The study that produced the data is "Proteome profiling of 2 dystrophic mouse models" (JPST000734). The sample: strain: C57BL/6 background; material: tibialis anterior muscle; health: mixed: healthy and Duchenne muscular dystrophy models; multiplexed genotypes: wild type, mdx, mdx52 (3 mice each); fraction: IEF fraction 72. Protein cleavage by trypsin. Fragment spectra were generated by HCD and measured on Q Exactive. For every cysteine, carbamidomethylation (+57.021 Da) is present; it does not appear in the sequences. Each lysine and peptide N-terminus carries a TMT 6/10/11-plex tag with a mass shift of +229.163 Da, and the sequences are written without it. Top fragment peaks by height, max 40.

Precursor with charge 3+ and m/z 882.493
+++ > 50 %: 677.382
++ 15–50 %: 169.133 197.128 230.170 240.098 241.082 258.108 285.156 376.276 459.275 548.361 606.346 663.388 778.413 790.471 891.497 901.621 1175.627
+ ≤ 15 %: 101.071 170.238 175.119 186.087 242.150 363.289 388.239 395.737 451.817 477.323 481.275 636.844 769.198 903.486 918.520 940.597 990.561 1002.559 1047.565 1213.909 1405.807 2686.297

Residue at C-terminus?
The residue is lysine (K).

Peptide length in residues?
Residues: 21.

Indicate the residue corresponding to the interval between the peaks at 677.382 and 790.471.
The gap is 113.089, which matches leucine or isoleucine (L/I), residue mass 113.084.

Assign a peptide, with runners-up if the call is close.
ASAFALQEQPVVNAVIDDATK
How sure: 0.99

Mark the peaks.
- y1, 376.276
- y2, 477.323
- y3, 548.361
- y4, 663.388
- y5, 778.413
- y6, 891.497
- y7, 990.561
- b2, 388.239
- b3, 459.275
- b4, 606.346
- b5, 677.382
- b6, 790.471
- b7, 918.520
- b8, 1047.565
- b9, 1175.627
- int(PV-CO), 169.133
- int(NA), 186.087
- int(PV), 197.128
- int(QE-H2O), 240.098
- int(LQ), 242.150
- int(QE), 258.108
- int(VNA), 285.156
- int(PVVNA), 481.275
- immonium Q, 101.071
- cleaved tag, 230.170

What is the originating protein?
Dihydrolipoyllysine-residue succinyltransferase component of 2-oxoglutarate dehydrogenase complex, mitochondrial (Dlst, Q9D2G2), residues 288 to 308.

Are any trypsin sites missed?
No.

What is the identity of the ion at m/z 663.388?
Assignment for m/z 663.388: y4, i.e. the last 4 residues (DATK), charge 1+.

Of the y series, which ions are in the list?
y1, y2, y3, y4, y5, y6 and y7.